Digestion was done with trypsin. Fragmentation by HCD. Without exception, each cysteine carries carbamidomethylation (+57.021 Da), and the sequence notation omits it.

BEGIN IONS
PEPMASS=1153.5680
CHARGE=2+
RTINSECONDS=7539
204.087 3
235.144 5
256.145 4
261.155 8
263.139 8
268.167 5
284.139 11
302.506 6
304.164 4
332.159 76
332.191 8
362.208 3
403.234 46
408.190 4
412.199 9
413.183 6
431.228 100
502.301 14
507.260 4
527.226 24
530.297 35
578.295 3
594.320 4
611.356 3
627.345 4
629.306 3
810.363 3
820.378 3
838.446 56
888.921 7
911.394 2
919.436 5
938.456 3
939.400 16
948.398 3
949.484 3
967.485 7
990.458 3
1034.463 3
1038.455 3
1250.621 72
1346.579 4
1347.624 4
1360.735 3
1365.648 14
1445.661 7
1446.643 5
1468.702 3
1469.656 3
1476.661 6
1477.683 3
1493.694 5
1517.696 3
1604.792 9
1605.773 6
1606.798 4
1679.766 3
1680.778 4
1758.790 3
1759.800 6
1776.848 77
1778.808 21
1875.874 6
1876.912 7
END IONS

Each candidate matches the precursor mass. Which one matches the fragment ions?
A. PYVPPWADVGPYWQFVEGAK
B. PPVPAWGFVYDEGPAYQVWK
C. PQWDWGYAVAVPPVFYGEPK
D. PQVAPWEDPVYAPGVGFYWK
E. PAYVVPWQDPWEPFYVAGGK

E fits best.

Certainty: almost certain, 99%
Annotated peaks: 235.144 int YV-CO, 256.145 int PW-CO, 261.155 y3, 263.139 int YV, 284.139 int PW, 304.164 a3, 332.159 b3, 332.191 y4, 362.208 int YVV, 403.234 a4, 408.190 int PFY, 412.199 int PWQ, 413.183 int PWE, 431.228 b4, 502.301 a5, 507.260 int PFYV, 527.226 int PWQD, 530.297 b5, 578.295 int PFYVA, 594.320 y6, 627.345 b6, 838.446 y8, 888.921 y15^2, 938.456 y16^2, 949.484 y9-H2O, 967.485 y9, 1250.621 y11, 1347.624 y12-H2O, 1365.648 y12, 1468.702 b12, 1476.661 y13-NH3, 1493.694 y13, 1679.766 y14, 1680.778 y14 iso1, 1759.800 y15-NH3, 1776.848 y15, 1875.874 b15